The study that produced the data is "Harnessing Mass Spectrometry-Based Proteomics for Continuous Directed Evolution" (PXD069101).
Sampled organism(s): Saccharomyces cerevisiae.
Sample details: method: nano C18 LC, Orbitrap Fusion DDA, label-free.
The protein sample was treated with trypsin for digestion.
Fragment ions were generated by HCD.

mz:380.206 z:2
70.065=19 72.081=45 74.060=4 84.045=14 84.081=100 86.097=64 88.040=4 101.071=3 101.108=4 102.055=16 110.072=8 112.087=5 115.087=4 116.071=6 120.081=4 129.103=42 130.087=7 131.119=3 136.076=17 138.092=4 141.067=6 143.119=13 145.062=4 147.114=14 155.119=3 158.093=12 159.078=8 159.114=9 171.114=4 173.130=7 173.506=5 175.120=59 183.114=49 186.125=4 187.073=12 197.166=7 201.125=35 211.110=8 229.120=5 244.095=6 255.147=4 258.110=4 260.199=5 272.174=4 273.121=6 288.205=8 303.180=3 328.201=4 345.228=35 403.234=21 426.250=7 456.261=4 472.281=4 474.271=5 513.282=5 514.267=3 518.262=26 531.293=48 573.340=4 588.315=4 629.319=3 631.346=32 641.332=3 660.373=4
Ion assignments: y1 at 175.120, y2 at 288.205, y3 at 345.228, y4 at 474.271, y5 at 531.293, b2 at 229.120, y1-NH3 at 158.093, y3-NH3 at 328.201, y4-H2O at 456.261, y5-H2O at 513.282, y5-NH3 at 514.267, b2-H2O at 211.110, a1 at 102.055, a2 at 201.125, int GI-CO at 143.119, int GE-CO at 159.078, int GI at 171.114, int GE at 187.073, int GEG at 244.095, imm V at 72.081, imm E-H2O at 84.045, imm L/I at 86.097, imm R-NH3 at 112.087
Proposed peptide: EVGEGIR
Assignment confidence: 99%
Modified residues: none | Formula: C31H54N10O12 | Calculated mass: 758.3923 Da | Explained intensity: 47% | Cleavages seen: 5 of 6 | Protein: NADPH-dependent aldose reductase GRE3 (GRE3, P38715) | Position in protein: 54-60